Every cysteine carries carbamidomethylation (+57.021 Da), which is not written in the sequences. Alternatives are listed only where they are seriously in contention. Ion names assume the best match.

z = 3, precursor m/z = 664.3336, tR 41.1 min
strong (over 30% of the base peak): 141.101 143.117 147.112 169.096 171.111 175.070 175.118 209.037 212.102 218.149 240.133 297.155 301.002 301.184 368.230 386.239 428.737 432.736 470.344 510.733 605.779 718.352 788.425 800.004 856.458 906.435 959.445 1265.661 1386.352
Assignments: 147.112 (y1 +K); 218.149 (y2 +A); 428.737 (y8 2+); 386.239 (b4); 368.230 (b4-H2O); 240.133 (int(PAA))
Assignment: GTKVDGIYDADPMKNPAAK, probability 60%; something unlisted, probability 40%

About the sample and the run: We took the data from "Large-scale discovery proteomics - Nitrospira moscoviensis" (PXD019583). Biological source: Nitrospira moscoviensis. Sample conditions: run type: fraction series; strain: M-1; genome: NZ_CP011801.1; material: cells; medium: NOB mineral salts medium with nitrite; setting: membrane bioreactor, steady state; extract: soluble protein fraction, high pH reversed-phase fractionated; fraction: high pH fraction 8. The enzyme used for digestion was trypsin. The mass spectrometer was Q Exactive.